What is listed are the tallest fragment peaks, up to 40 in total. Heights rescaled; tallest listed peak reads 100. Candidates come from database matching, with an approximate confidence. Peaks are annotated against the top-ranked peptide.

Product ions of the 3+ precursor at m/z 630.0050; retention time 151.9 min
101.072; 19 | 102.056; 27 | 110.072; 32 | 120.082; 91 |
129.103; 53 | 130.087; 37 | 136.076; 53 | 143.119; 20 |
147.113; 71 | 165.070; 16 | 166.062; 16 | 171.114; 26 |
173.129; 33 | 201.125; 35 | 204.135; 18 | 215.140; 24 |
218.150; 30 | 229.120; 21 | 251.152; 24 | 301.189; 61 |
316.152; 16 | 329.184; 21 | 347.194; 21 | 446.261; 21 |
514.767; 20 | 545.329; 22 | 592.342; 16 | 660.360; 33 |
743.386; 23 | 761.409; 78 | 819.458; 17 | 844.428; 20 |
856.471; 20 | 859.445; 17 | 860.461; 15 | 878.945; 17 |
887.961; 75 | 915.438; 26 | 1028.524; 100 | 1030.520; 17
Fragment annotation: 147.113 (y1 +K) | 218.150 (y2 +A) | 347.194 (y3 +E) | 446.261 (y4 +V) | 545.329 (y5 +V) | 660.360 (y6 +D) | 761.409 (y7 +T) | 859.445 (y16^2) | 887.961 (y17^2 +G) | 171.114 (b2 +IG) | 856.471 (b8) | 1028.524 (b10 +GD) | 514.767 (b10^2) | 129.103 (y1-H2O) | 130.087 (y1-NH3) | 201.125 (y2-NH3) | 329.184 (y3-H2O) | 743.386 (y7-H2O) | 878.945 (y17-H2O^2) | 143.119 (a2) | 229.120 (int LD) | 316.152 (int DVT) | 102.056 (Imm-E)
First choice: IGGIRMLDGDVTDVVEAK (confidence 99%)
Modified residues: none | Formula: C80H138N22O28S | Share of listed intensity explained: 62% | Neutral mass: 1886.993 Da | Order taken from the database: G3-D8, G9-D10

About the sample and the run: The biological source of the sample is Homo sapiens. Recorded for this sample: method: Q Exactive, LC-MS/MS. Proteolysis was carried out with trypsin. Tandem mass spectra were obtained by HCD.